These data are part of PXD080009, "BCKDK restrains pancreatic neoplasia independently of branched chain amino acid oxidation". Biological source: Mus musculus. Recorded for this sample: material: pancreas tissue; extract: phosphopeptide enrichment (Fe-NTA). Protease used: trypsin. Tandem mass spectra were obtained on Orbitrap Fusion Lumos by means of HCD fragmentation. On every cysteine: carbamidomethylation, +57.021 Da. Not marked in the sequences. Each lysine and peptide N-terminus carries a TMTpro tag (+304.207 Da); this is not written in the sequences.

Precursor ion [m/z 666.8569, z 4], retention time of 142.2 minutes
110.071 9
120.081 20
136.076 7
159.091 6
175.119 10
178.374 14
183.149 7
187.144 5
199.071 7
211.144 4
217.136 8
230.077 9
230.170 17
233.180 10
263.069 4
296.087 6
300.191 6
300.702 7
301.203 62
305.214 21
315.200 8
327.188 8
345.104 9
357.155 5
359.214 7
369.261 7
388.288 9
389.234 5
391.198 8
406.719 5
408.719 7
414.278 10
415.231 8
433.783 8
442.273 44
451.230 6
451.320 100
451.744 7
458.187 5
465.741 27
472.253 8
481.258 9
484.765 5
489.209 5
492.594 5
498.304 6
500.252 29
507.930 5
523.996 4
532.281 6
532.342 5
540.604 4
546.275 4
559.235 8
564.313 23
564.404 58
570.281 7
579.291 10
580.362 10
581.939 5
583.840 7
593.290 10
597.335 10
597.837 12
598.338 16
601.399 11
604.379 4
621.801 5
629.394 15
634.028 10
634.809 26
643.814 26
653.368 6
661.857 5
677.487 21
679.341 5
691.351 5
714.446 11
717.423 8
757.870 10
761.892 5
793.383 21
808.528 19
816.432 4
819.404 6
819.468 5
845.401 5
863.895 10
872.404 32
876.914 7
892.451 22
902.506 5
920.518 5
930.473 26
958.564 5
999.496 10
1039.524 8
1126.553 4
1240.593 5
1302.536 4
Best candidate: HPNYNS[Dehydrated]WTLDNDIMLIK, probability 90%
Mods: dehydration on S6
Chemical formula: C109[13C]14H188N26[15N]4O33S
Error: -1.6 ppm
Bond coverage: 14 of 16
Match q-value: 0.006
From protein: Anionic trypsin-2 (Prss2, P07146)
Order taken from the database: L9-D10, N11-D12
Fragment assignments:
- y1, 451.320
- y2, 564.404
- b1, 442.273
- b12(2+), 872.404
- b6(2+), 500.252
- b5(2+), 465.741
- b8-18(2+), 634.809
- b5, 930.473
- b8(2+), 643.814
- y3, 677.487
- intact tag, 305.214
- y4, 808.528
- b12-17(2+), 863.895
- b7(2+), 593.290
- b10(2+), 757.870
- a1, 414.278
- b6, 999.496
- immonium H, 110.071
- int. DN, 230.077
- int. DND, 345.104
- b3(2+), 327.188
- immonium Y, 136.076
- b4(2+), 408.719
- immonium W, 159.091
- y15(4+), 532.281
- b3, 653.368
- int. LDND, 458.187
- int. PNYN, 489.209
- int. S[Dehydrated]WT, 357.155
- b9-18(2+), 691.351
- b4, 816.432